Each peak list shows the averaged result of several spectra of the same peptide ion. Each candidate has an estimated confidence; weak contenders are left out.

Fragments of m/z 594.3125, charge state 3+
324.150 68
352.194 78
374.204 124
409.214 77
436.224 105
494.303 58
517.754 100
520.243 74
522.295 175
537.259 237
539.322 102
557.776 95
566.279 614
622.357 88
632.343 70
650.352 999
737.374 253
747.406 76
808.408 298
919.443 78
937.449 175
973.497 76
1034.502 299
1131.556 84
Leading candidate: TLHGLQPPEASIFENK
Assignment confidence: confident, 99%
Molecular formula: C80H125N21O25
Cleavages seen: 10 of 15
Residues the ladder does not order: T1-H3, F13-K16
Annotation: internal-PPE at 324.150; b3 at 352.194; b7++ at 374.204; b4 at 409.214; internal-HGLQ at 436.224; a5 at 494.303; y9++ at 517.754; b5 at 522.295; y4 at 537.259; b11-NH3++ at 557.776; b11++ at 566.279; a6 at 622.357; b6-H2O at 632.343; b6 at 650.352; y6 at 737.374; b7 at 747.406; y7 at 808.408; y8-H2O at 919.443; y8 at 937.449; b9 at 973.497; y9 at 1034.502; b11 at 1131.556

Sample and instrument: Source organism: Zea mays. For these spectra the fragmentation method was CID.